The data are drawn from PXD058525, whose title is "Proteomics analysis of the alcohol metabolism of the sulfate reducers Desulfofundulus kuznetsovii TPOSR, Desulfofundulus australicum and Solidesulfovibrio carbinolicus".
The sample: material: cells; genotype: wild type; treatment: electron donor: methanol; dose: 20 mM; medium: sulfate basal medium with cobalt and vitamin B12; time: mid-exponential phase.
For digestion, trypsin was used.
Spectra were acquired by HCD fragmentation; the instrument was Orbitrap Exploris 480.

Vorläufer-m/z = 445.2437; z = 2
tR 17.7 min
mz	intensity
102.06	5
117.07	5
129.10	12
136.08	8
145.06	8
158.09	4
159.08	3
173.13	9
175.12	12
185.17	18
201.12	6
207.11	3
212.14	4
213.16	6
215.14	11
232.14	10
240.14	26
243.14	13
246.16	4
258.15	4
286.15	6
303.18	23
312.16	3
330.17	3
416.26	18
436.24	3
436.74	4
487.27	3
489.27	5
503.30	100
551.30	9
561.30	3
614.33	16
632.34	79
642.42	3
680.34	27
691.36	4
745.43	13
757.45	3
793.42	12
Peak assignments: 175.12 y1 +R, 232.14 y2 +G, 303.18 y3 +A, 416.26 y4 +I, 503.30 y5 +S, 632.34 y6 +E, 745.43 y7 +L, 145.06 b2 +GS, 258.15 b3 +L, 158.09 y1-NH3, 286.15 y3-NH3, 614.33 y6-H2O, 240.14 b3-H2O, 117.07 a2, 436.24 precursor-H2O(2+), 173.13 internal SL-CO, 201.12 internal SL, 215.14 internal LE-CO, 243.14 internal LE, 312.16 internal SLE-H2O, 330.17 internal SLE, 102.06 E immonium
Peptide call: GSLESIAGR
Probability correct: 99%
PTMs: none; Elemental formula: C36H64N12O14; Monoisotopic mass: 888.4665 Da; Mass error: +7.1 ppm; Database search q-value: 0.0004; Neutral mass: 888.473 Da